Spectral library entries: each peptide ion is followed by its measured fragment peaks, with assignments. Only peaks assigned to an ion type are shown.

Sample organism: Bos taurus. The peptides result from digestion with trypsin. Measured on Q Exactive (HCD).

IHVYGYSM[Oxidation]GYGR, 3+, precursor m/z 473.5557
175.12 229 y1
232.14 158 y2
251.15 368 b2
350.22 182 b3
395.20 145 y3
452.22 999 y4
599.26 151 y5
622.29 156 y6-CH4SO
733.37 153 b6
802.39 179 b7-H2O
Chance of being right: 99%

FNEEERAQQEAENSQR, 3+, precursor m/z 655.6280
175.12 74 y1
244.09 56 int(NE)
245.09 210 b2-NH3
262.12 379 b2
374.14 60 b3-NH3
390.21 67 y3
391.16 84 b3
472.22 62 y8-H2O++
504.25 241 y4
622.76 53 b10-NH3++
633.30 251 y5
650.30 82 y11-NH3++
658.82 124 y11++
704.33 411 y6
714.83 87 y12-NH3++
723.34 345 y12++
779.35 72 y13-NH3++
787.86 320 y13++
815.37 54 y7-H2O
833.38 264 y7
843.38 153 y14-H2O++
843.88 221 y14-NH3++
852.38 999 y14++
876.39 55 b7
900.90 142 y15-NH3++
909.41 446 y15++
961.45 139 y8
987.42 71 b8-NH3
1004.43 89 b8
Chance of being right: 99%

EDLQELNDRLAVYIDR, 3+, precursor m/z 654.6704
175.12 341 y1
227.07 156 b2-H2O
242.15 94 int(LQ)
245.08 249 b2
258.11 110 int(QE)
340.15 180 b3-H2O
357.18 75 int(DLQ)
468.21 65 b4-H2O
503.30 105 y8++
560.81 99 y9++
566.29 194 y4
617.83 379 y10++
665.36 125 y5
674.38 610 y11++
729.89 124 y12-H2O++
736.40 81 y6
738.89 999 y12++
793.92 82 y13-H2O++
794.41 437 y13-NH3++
802.92 558 y13++
859.46 248 y14++
Chance of being right: 99%

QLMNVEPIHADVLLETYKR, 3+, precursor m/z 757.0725
175.12 666 y1
214.16 624 a2
225.12 316 b2-NH3
242.15 419 b2
569.27 242 b5-NH3
672.86 603 y11++
696.36 831 y5
751.07 742 precursor-H2O+++
777.94 861 y13++
809.45 320 y6
833.45 639 y14-H2O++
842.45 833 y14++
949.01 539 y16++
1014.54 737 y17++
1015.04 999 y17++ iso1
1207.66 430 y10
Chance of being right: 98%

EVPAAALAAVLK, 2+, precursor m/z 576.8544
147.11 190 y1
201.12 488 a2
211.11 64 b2-H2O
240.13 175 int(PAA)
242.15 63 int(AAV)
260.20 112 y2
311.17 105 int(PAAA)
424.26 107 int(PAAAL)
462.80 999 y10++
501.34 114 y5
614.42 140 y6
685.46 196 y7
756.49 516 y8
827.54 373 y9
924.59 402 y10
Chance of being right: 99%